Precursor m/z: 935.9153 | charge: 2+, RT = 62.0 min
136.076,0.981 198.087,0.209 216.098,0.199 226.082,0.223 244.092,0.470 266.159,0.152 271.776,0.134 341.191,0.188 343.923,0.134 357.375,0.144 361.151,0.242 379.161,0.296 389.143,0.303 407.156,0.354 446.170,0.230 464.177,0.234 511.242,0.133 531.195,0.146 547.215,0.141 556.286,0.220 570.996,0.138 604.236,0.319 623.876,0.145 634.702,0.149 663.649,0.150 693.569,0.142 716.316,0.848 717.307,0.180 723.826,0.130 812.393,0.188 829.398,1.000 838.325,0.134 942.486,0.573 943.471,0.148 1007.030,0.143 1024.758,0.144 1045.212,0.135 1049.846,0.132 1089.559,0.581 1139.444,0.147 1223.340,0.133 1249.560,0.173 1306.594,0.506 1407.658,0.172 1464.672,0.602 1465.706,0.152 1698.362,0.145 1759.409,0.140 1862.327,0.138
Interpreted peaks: y3+ +GHK (341.191) | y5+ +NT (556.286) | y6+ +C[+57.0215] (716.316) | y7+ +L (829.398) | y8+ +L (942.486) | y9+ +F (1089.559) | y10+ +C[+57.0215] (1249.560) | y11+ +G (1306.594) | y12+ +T (1407.658) | y13+ +G (1464.672) | b2+ +[+27.9949]-NT (244.092) | b3+ +Y (407.156) | b4+ +G (464.177) | y2-H2O+ (266.159) | y13-H2O++ (723.826) | b2-H2O+ (226.082) | b3-H2O+ (389.143) | b4-H2O+ (446.170) | b5-H2O+ (547.215) | b6-H2O+ (604.236) | a2+ (216.098) | a3+ (379.161) | immonium Y (136.076)
Possible identities:
* [+27.9949]-NTYGTGC[+57.0215]FLLC[+57.0215]NTGHK (very likely)
Mass error: +1.2 ppm
Intensity explained: 69%
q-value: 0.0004
Precursor neutral mass: 1869.816 Da

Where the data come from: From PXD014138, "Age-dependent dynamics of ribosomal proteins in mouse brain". The sample originates from Mus musculus. Digestion of the proteins employed trypsin. For these measurements the instrument was Orbitrap Fusion.